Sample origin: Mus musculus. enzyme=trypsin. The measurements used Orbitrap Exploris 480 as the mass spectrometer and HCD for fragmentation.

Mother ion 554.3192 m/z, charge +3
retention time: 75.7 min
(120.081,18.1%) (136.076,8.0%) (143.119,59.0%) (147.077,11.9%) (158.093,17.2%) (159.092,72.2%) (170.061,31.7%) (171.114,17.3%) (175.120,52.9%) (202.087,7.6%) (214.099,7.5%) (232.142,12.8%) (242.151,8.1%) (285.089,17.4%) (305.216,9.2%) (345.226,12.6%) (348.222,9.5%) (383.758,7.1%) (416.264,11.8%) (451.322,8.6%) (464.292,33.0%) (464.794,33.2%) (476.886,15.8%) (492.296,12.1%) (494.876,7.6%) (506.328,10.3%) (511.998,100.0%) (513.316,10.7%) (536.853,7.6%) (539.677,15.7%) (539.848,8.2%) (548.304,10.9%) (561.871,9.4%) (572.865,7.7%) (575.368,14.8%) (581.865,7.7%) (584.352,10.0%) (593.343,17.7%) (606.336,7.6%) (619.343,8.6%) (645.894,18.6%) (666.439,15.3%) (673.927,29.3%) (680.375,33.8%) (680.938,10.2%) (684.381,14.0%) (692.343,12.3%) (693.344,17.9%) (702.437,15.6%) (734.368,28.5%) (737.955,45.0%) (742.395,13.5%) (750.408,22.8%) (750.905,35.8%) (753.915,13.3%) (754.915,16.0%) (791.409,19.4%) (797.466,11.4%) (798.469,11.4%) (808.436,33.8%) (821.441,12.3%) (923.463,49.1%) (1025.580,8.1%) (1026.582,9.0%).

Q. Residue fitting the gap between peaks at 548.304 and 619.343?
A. The gap is 71.039, which matches alanine (A), residue mass 71.037.

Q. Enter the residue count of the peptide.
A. Length: 11 residues.

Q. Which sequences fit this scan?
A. [TMTpro]-ENADIIREQIR
Match confidence: 98%

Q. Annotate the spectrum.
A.
m/z 175.120: y1
m/z 416.264: y3
m/z 464.292: y7 2+
m/z 548.304: b2
m/z 619.343: b3
m/z 734.368: b4
m/z 158.093: y1-NH3
m/z 684.381: y5-NH3
m/z 797.466: y6-NH3
m/z 1025.580: y8-NH3
m/z 305.216: tag ion
m/z 464.794: y7 2+ iso1
m/z 798.469: y6-NH3 iso1
m/z 1026.582: y8-NH3 iso1

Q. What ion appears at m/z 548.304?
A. m/z 548.304 is assigned as b2, that is, the first 2 residues (EN), charge 1+.

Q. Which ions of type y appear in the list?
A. y1, y3 and y7.

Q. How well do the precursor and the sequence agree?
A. Taking 554.3149 as the calculated m/z, the error equals +7.8 ppm.

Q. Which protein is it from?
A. ATPase family AAA domain-containing protein 3A (Atad3a, Q925I1), residues 201 to 211.